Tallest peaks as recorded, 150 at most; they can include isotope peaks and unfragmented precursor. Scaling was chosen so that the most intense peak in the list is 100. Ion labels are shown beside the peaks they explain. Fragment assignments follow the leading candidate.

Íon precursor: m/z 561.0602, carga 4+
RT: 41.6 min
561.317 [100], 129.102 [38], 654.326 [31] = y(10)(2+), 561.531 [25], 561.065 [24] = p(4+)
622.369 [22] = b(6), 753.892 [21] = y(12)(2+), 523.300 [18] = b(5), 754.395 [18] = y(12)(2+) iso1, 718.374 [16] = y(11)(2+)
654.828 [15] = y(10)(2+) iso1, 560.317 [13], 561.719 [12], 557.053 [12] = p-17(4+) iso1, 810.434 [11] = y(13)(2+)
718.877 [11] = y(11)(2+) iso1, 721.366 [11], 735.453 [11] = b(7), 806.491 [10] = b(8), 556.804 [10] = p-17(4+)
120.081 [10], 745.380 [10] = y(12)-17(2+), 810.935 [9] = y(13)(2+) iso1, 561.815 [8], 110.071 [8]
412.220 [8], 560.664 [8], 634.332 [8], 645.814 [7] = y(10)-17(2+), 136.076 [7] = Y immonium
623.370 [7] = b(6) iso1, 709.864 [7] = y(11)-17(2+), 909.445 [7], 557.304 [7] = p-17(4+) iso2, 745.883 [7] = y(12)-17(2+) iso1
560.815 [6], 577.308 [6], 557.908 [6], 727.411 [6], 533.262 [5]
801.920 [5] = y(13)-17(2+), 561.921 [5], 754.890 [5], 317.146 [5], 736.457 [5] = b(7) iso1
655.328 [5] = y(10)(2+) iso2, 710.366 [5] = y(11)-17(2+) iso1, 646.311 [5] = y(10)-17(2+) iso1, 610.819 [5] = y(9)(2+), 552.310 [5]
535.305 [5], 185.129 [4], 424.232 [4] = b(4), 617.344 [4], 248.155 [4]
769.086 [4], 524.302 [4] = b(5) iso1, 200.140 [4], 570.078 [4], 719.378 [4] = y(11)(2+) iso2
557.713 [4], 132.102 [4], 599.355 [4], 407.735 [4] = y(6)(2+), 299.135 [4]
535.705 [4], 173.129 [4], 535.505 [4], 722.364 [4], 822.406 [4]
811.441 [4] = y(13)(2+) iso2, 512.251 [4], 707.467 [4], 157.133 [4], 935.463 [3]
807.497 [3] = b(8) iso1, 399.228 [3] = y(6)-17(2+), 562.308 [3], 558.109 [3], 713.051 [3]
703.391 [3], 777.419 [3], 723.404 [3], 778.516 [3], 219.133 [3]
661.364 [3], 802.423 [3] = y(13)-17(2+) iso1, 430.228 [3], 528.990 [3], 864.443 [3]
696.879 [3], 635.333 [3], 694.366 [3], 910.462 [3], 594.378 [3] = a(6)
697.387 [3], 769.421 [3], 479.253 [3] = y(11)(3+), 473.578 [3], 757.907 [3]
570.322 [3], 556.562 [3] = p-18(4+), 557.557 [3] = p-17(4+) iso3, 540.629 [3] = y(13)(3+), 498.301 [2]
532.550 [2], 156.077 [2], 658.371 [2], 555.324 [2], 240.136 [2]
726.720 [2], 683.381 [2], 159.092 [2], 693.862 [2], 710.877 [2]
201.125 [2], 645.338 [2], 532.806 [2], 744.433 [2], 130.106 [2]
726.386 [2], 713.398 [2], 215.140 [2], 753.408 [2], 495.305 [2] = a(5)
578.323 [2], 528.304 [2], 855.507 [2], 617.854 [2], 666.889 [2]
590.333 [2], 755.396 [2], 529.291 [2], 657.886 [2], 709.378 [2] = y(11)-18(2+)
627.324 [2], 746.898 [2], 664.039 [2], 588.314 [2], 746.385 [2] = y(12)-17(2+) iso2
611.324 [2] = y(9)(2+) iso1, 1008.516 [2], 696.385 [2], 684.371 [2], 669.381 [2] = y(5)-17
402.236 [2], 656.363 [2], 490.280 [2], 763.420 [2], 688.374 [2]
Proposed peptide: [Gln->pyro-Glu]-QRGVVVLAKSYNEQRIRQN [90%]
Calculated monoisotopic mass: 2240.2138 Da | Share of listed intensity explained: 41% | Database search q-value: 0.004

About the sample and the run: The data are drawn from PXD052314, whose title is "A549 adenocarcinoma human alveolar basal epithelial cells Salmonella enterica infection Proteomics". Species in the dataset: Escherichia coli and Homo sapiens. Recorded for this sample: strain: A549; material: cells. Digestion: none; peptides measured without protease treatment. Instrument and fragmentation method: Orbitrap Exploris 480, HCD.